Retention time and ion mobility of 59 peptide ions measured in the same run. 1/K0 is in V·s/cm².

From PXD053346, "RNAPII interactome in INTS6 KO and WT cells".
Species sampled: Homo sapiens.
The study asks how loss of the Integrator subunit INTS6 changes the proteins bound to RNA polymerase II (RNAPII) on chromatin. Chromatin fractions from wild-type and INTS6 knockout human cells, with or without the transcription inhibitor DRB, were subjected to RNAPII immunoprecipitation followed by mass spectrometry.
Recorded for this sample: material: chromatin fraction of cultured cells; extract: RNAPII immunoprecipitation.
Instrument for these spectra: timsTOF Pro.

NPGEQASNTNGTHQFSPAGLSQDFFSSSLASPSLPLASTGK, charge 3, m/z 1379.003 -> 1/K0 1.202, RT 40.1 min
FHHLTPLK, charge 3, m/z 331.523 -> 1/K0 0.682, RT 11.4 min
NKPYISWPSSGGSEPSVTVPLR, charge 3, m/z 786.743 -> 1/K0 0.902, RT 29.9 min
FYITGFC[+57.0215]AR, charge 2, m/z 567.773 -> 1/K0 0.883, RT 28.9 min
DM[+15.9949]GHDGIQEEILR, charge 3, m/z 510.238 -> 1/K0 0.783, RT 21.0 min
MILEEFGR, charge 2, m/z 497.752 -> 1/K0 0.819, RT 27.3 min
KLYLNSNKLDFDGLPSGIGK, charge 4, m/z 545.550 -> 1/K0 0.850, RT 28.6 min
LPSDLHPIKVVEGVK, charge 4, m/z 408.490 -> 1/K0 0.764, RT 22.2 min
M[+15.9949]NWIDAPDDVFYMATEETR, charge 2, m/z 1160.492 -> 1/K0 1.238, RT 42.0 min
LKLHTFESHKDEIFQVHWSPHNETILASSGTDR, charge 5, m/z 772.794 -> 1/K0 0.975, RT 26.2 min
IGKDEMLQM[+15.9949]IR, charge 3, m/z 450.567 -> 1/K0 0.779, RT 18.4 min
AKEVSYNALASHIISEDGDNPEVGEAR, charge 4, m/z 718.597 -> 1/K0 0.971, RT 25.8 min
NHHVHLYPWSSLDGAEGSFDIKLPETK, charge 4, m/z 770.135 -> 1/K0 0.983, RT 31.4 min
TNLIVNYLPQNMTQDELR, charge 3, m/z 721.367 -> 1/K0 0.875, RT 36.1 min
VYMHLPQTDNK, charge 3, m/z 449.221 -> 1/K0 0.719, RT 16.3 min
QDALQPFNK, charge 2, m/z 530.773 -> 1/K0 0.841, RT 18.2 min
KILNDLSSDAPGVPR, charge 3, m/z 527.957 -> 1/K0 0.775, RT 21.0 min
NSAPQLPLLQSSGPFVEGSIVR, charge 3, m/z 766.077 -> 1/K0 0.905, RT 40.3 min
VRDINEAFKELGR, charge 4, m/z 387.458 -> 1/K0 0.740, RT 21.5 min
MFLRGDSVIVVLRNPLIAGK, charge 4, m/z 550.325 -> 1/K0 0.857, RT 36.6 min
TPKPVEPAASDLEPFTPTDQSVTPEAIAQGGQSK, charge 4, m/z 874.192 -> 1/K0 1.055, RT 29.4 min
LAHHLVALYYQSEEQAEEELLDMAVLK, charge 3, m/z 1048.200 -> 1/K0 1.055, RT 42.5 min
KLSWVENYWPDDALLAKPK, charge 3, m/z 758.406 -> 1/K0 0.989, RT 33.1 min
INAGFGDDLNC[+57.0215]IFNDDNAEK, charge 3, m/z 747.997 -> 1/K0 0.894, RT 34.9 min
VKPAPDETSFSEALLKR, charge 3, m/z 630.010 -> 1/K0 0.897, RT 22.9 min
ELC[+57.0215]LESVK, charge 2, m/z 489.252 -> 1/K0 0.825, RT 19.5 min
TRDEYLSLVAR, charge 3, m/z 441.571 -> 1/K0 0.741, RT 22.4 min
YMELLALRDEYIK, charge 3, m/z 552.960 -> 1/K0 0.866, RT 33.2 min
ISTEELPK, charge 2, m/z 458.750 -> 1/K0 0.821, RT 15.0 min
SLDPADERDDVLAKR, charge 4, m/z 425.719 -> 1/K0 0.756, RT 15.8 min
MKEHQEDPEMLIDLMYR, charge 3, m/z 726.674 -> 1/K0 0.888, RT 33.1 min
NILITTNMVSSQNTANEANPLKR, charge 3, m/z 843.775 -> 1/K0 0.988, RT 27.1 min
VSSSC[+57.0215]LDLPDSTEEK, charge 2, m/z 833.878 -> 1/K0 1.064, RT 19.9 min
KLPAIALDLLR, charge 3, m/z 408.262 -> 1/K0 0.742, RT 35.2 min
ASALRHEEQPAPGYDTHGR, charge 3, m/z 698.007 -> 1/K0 0.866, RT 8.5 min
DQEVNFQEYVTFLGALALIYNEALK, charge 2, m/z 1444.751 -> 1/K0 1.390, RT 43.1 min
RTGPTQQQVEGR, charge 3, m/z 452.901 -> 1/K0 0.712, RT 6.4 min
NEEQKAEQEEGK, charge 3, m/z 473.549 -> 1/K0 0.754, RT 5.3 min
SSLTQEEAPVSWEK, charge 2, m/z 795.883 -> 1/K0 0.999, RT 22.4 min
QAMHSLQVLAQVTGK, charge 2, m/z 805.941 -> 1/K0 1.099, RT 26.1 min
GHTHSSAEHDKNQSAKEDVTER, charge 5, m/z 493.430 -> 1/K0 0.782, RT 4.3 min
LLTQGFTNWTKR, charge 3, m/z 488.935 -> 1/K0 0.773, RT 24.8 min
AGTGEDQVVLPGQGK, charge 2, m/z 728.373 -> 1/K0 0.957, RT 17.8 min
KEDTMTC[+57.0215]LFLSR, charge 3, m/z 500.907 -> 1/K0 0.774, RT 26.6 min
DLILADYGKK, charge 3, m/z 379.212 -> 1/K0 0.698, RT 21.7 min
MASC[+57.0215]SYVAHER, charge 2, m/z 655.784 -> 1/K0 0.945, RT 9.2 min
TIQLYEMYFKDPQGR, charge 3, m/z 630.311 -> 1/K0 0.834, RT 30.8 min
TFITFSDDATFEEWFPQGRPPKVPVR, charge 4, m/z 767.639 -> 1/K0 0.982, RT 38.5 min
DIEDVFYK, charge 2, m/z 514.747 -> 1/K0 0.843, RT 28.1 min
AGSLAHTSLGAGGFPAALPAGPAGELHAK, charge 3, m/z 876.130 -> 1/K0 0.998, RT 27.7 min
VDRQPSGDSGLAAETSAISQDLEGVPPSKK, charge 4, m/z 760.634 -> 1/K0 0.970, RT 28.0 min
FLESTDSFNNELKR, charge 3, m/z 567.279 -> 1/K0 0.821, RT 21.6 min
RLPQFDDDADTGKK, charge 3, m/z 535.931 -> 1/K0 0.801, RT 13.4 min
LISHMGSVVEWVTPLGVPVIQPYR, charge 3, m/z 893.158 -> 1/K0 0.941, RT 42.1 min
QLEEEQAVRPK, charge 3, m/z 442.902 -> 1/K0 0.740, RT 9.9 min
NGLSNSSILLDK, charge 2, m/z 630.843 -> 1/K0 0.928, RT 23.4 min
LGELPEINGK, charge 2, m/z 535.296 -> 1/K0 0.835, RT 22.4 min
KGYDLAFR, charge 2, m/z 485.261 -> 1/K0 0.822, RT 18.1 min
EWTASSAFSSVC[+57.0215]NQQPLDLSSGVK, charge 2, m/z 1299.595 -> 1/K0 1.299, RT 33.4 min